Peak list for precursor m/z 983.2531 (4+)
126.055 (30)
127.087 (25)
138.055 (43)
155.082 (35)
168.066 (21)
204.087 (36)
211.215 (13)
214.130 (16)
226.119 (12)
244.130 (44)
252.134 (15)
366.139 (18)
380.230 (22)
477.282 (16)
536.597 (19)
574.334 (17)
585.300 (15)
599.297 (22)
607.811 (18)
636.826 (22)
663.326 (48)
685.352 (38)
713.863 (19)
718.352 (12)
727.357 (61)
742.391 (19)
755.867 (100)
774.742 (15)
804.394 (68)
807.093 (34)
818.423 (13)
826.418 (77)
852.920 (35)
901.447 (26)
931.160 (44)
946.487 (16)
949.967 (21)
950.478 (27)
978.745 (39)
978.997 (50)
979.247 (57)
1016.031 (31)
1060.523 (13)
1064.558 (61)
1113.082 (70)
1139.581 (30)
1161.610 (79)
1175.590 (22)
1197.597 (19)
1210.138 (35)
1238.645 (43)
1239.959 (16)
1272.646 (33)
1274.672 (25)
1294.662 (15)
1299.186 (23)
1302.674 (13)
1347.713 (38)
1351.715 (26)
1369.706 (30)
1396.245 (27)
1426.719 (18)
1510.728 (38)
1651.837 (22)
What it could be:
* GRPQGPPQQGGHQQGPPPPPPGKPQGPPPQGGRPQGPPQG selected as M+1 (prob. 90%)
PTMs: none
Elemental formula: C171H262N58O50
Calculated monoisotopic mass: 3927.9742 Da
Explained intensity: 78%
Protein match: Salivary acidic proline-rich phosphoprotein 1/2 (PRH1, P02810)
Species: Homo sapiens
Matched peaks: 755.867 b15^2+; 1161.610 y24^2+; 826.418 y17^2+; 1113.082 y23^2+; 804.394 b16^2+; 727.357 b14^2+; 1064.558 y22^2+; 979.247 p-NH3^4+ 2nd isotope; 978.997 p-NH3^4+ isotope; 663.326 b13^2+; 1238.645 y26^2+; 978.745 p-NH3^4+; 685.352 y14^2+; 1510.728 b15; 852.920 b17^2+; 1210.138 y25^2+; 155.082 internal GP; 807.093 y25^3+; 1272.646 y13; 1016.031 y21^2+; 1369.706 y14; 1139.581 b23^2+; 950.478 y10; 901.447 b18^2+; 127.087 internal GP-CO; 599.297 b12^2+; 1175.590 y12; 1651.837 y17; 380.230 internal PPGK; 636.826 y13^2+; 949.967 b19^2+; 1197.597 b12; 742.391 y23^3+; 536.597 b16^3+; 713.863 y15^2+; 1426.719 y15; 574.334 internal PPPPGK; 214.130 b2; 946.487 b9; 477.282 internal PPPGK; 252.134 internal GPP; 774.742 y24^3+; 818.423 b8; 1060.523 b11; 1302.674 y27^2+; 226.119 internal PQ; 718.352 b14-H2O^2+

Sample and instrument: Taxonomy: Homo sapiens. The sample: material: stimulated saliva; extract: LysC and trypsin digest; method: nano-LC C18 reversed phase, Q Exactive HF, top12 DDA HCD. Fragmentation type: HCD.